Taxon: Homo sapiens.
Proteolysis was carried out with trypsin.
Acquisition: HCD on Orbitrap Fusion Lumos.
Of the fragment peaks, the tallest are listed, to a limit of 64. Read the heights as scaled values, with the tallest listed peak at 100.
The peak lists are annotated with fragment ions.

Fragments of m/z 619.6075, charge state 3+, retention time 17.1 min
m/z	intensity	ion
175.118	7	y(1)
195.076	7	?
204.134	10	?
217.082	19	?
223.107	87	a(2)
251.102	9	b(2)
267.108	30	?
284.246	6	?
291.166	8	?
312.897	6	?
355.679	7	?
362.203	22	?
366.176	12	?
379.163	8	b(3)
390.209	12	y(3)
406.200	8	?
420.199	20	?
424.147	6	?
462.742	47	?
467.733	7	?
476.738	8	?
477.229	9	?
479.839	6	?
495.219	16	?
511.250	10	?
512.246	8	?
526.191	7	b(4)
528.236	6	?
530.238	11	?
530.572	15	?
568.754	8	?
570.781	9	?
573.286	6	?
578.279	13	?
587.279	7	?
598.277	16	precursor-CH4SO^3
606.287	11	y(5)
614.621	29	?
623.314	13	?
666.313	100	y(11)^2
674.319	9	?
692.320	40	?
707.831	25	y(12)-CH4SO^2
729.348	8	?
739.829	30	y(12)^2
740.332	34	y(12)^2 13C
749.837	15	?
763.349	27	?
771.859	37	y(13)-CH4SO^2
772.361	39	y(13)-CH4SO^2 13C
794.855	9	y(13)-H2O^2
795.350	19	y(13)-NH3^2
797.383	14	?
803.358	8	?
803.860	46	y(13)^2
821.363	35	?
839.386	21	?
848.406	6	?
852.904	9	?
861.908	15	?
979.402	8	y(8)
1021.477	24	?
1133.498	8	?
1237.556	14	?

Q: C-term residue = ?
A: That is arginine (R).

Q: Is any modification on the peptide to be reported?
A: Yes - oxidation on M4.

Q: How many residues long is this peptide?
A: 15 residues in total.

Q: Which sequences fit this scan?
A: SYQM[+15.9949]PVRDEESESQR
Confidence: 99%

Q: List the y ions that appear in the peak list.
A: y1, y3, y5, y8, y11, y12 and y13.

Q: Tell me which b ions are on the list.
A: b2, b3 and b4.